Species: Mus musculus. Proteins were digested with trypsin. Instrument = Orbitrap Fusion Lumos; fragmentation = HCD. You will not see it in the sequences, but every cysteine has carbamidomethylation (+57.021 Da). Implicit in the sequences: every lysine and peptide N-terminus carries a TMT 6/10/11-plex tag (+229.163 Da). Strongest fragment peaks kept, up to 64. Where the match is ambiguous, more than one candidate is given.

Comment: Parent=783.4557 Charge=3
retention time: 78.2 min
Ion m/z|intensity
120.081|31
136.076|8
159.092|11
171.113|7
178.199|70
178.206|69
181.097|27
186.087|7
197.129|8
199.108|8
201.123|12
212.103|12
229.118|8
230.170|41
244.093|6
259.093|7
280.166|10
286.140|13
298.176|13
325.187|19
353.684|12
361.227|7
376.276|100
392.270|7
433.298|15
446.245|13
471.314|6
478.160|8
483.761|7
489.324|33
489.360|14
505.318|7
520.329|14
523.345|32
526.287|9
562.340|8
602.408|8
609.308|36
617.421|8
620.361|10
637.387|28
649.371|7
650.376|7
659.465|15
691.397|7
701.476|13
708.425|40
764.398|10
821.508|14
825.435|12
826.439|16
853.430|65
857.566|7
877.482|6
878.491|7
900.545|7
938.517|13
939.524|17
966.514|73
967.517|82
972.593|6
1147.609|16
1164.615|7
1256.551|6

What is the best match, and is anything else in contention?
ESYPFLPTVIDGVVLP[+15.9949]K - 90%

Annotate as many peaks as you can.
mz,ion
376.28,y1
489.32,y2
602.41,y3
701.48,y4
857.57,y6
972.59,y7
446.25,b2
609.31,b3
853.43,b5
966.51,b6
1164.62,b8
471.31,y2-H2O
825.44,a5
938.52,a6
280.17,int. PTV-H2O
286.14,int. IDG
298.18,int. PTV
526.29,int. PTVID
120.08,imm. F
136.08,imm. Y
230.17,cleaved tag
967.52,b6 isotope

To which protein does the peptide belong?
Carboxylesterase 1D (Ces1d, Q8VCT4), residues 313 to 329.

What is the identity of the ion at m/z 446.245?
The signal at m/z 446.245 is annotated b2: the first 2 residues (ES), charge 1+.

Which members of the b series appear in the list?
b2, b3, b5, b6 and b8.

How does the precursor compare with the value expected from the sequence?
By calculation the m/z is 783.4554, which means an error of +0.3 ppm.